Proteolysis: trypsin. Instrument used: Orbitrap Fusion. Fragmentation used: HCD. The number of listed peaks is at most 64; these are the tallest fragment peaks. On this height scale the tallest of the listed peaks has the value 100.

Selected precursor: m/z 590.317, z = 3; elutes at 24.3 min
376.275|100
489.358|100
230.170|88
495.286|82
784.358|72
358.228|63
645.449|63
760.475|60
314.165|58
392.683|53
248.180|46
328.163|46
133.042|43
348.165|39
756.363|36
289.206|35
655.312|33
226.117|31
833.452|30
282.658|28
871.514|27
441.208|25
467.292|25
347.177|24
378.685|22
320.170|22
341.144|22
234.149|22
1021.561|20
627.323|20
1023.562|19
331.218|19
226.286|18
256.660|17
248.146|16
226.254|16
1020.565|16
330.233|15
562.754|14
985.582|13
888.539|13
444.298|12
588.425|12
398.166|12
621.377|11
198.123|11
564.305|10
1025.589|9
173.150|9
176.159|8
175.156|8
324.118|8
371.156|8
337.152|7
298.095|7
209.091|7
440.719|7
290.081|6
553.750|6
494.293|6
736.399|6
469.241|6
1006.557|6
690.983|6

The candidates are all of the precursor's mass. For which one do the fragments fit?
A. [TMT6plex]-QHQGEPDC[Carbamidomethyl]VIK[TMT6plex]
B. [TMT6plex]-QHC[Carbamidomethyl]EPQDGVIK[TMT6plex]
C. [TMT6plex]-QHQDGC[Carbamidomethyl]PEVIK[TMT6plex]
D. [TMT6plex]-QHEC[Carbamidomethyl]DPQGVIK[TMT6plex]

[TMT6plex]-QHC[Carbamidomethyl]EPQDGVIK[TMT6plex] (B). Matches among the b and y ions: 6 for A, 16 for B, 6 for C and 11 for D.

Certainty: almost certain
Assigned peaks: 133.042 (imm. C(cam)), 198.123 (internal PQ-CO), 226.117 (internal PQ), 230.170 (cleaved tag), 248.146 (b(2)^2), 290.081 (internal C[Carbamidomethyl]E), 298.095 (internal HC[Carbamidomethyl]), 328.163 (b(3)^2), 330.233 (a(1)), 341.144 (internal PQD), 358.228 (b(1)), 376.275 (y(1)), 392.683 (b(4)^2), 398.166 (internal PQDG), 441.208 (b(5)^2), 467.292 (a(2)), 489.358 (y(2)), 495.286 (b(2)), 553.750 (b(7)-H2O^2), 562.754 (b(7)^2), 588.425 (y(3)), 627.323 (a(3)), 645.449 (y(4)), 655.312 (b(3)), 756.363 (a(4)), 760.475 (y(5)), 784.358 (b(4)), 871.514 (y(6)-NH3), 888.539 (y(6)), 985.582 (y(7))